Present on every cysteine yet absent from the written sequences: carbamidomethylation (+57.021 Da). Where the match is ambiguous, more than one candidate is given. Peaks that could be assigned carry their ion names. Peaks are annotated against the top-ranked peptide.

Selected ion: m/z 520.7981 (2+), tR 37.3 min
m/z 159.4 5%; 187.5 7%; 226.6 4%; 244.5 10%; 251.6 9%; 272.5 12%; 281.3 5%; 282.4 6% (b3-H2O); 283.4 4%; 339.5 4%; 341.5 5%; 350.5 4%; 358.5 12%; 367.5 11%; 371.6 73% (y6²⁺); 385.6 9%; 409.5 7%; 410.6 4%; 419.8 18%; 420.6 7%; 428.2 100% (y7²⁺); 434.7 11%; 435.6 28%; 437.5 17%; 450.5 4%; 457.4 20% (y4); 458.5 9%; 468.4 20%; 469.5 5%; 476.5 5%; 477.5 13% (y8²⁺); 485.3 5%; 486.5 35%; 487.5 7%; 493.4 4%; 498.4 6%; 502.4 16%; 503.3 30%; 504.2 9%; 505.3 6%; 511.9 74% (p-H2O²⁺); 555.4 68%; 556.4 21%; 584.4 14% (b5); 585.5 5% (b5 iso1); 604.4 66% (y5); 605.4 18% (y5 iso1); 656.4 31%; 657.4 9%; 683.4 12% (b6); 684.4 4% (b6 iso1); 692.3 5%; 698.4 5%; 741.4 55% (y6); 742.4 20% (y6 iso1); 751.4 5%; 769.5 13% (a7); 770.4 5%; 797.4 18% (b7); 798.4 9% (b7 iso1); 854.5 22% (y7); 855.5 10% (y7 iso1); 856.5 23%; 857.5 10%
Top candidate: SVIHFVNPK, 99%
Modifications: none | Intensity explained: 51% | Bond coverage: 7 of 8 | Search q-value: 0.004 | Protein: Nascent polypeptide-associated complex subunit beta (CHLRE_03g213537v5, A8JBX6) | Precursor neutral mass: 1039.582 Da | Specificity: one end was not made by the enzyme | Order not fixed by the main ion series: P8-K9

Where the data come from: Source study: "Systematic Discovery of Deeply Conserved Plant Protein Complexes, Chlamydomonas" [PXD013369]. The sample was obtained from Chlamydomonas reinhardtii. Sample conditions: run type: fraction series; material: whole cells; fraction: 50. Digestion protease: trypsin. The experiment used CID for fragmentation. Fragment masses are of low resolution, good to about 0.5 m/z.